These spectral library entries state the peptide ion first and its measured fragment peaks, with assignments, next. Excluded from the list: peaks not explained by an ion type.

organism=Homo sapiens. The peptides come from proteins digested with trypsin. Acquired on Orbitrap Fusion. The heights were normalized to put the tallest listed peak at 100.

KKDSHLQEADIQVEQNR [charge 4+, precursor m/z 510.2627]
110.072:15% = imm(H)
129.102:55% = b2^2
175.119:23% = y1
417.225:28% = y3
483.759:10% = b8^2
501.247:10% = y8^2
519.280:11% = b9^2
528.261:13% = y4-18
546.267:62% = y4
567.788:14% = b10-18^2
568.278:17% = b10-17^2
576.790:100% = b10^2
624.826:14% = b11-17^2
633.330:30% = b11^2
645.335:68% = y5
697.363:17% = b12^2
756.366:25% = y6-17
Certainty: high, 99%

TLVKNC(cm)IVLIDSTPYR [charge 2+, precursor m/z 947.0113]
215.139:74% = b2
228.170:44% = VK internal
623.313:69% = y5
738.346:99% = y6
851.435:69% = y7
929.510:59% = b8
964.520:100% = y8
1063.576:85% = y9
1176.663:49% = y10
1337.677:86% = y11
1451.742:60% = y12
Certainty: high, 99%

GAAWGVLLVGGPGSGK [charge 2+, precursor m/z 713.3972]
129.102:43% = y1-18
130.086:23% = y1-17
147.113:43% = y1
159.092:93% = imm(W)
186.124:25% = y2-18
204.135:16% = y2
443.208:16% = b5
445.245:45% = y5
502.267:34% = y6
542.277:18% = b6
559.287:100% = y7
658.357:87% = y8
771.440:72% = y9
884.524:77% = y10
983.584:22% = y11
1040.619:87% = y12
Certainty: high, 99%